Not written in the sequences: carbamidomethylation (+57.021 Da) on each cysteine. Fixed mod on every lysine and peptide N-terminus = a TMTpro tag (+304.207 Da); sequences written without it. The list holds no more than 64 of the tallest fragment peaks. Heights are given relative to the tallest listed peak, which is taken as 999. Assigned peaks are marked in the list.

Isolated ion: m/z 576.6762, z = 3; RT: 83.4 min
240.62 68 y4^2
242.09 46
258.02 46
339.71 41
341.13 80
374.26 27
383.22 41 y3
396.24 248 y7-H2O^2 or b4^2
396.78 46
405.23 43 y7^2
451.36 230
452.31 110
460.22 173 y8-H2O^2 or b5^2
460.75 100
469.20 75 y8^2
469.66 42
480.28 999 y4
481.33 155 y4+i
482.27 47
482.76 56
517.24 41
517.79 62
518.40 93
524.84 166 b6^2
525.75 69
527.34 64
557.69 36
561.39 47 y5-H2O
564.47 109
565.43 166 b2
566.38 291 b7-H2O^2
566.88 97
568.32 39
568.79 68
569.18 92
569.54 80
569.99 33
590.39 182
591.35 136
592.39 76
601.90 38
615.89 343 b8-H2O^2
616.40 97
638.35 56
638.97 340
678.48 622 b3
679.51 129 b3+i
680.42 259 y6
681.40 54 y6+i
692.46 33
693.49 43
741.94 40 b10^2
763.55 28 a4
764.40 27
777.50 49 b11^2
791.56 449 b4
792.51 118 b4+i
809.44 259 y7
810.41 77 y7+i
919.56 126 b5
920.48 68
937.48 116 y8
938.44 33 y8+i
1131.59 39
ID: LFLLQETVPHAR (0.98)
Formula: C74[13C]7H131N19[15N]2O20 | Calculated monoisotopic mass: 1727.0055 Da | Share of listed intensity explained: 64%

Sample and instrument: Sample: Streptomyces formicae. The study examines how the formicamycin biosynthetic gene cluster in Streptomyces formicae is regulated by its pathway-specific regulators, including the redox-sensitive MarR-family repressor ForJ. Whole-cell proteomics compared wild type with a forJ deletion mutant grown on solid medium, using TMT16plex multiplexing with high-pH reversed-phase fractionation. Experimental condition: material: whole-cell biomass; medium: SFM agar; time: 5 days growth. The digestion used trypsin. Acquired on Orbitrap Eclipse with CID. Expect fragment mass errors of up to 0.5 m/z.